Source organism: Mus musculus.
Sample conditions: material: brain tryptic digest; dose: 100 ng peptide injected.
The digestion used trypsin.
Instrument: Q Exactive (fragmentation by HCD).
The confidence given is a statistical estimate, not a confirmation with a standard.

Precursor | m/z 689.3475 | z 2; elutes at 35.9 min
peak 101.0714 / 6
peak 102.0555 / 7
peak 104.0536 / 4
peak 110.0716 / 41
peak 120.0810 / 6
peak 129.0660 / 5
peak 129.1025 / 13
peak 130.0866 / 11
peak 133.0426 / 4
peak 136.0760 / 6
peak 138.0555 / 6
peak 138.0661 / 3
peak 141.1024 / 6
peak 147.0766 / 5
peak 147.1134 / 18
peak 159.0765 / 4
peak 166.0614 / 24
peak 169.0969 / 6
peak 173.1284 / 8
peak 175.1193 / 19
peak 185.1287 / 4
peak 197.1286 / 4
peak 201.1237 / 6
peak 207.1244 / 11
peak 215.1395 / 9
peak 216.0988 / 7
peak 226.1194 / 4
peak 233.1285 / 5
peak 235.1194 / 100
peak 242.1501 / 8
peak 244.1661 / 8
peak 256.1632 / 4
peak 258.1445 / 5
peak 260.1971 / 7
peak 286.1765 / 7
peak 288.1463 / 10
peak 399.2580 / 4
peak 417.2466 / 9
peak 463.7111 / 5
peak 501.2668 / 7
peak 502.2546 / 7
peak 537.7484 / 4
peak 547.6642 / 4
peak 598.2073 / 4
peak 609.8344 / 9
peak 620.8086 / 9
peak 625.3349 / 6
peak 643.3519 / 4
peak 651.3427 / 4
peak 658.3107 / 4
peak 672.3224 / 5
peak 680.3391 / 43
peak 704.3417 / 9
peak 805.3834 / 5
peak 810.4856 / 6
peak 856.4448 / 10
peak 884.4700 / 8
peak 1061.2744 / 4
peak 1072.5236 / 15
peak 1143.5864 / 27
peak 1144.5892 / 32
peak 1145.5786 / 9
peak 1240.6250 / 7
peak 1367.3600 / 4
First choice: HPASEPNLDLER, very high
Formula: C58H92N18O21
Precursor mass error: +8.7 ppm
Matched intensity: 54%
Protein: Microtubule-actin cross-linking factor 1, isoforms 1/2/3/4 (Macf1, Q9QXZ0)
Matched peaks: y1 +R = 175.1193 | y3 +LE = 417.2466 | y7 = 856.4448 | y9 +SE = 1072.5236 | y10 +A = 1143.5864 | y11 +P = 1240.6250 | y11++ = 620.8086 | b2 +HP = 235.1194 | b3-H2O = 288.1463 | a2 = 207.1244 | parent-H2O++ = 680.3391 | PA-CO internal = 141.1024 | AS internal = 159.0765 | PA internal = 169.0969 | imm. E = 102.0555 | imm. H = 110.0716 | y10 isotope = 1144.5892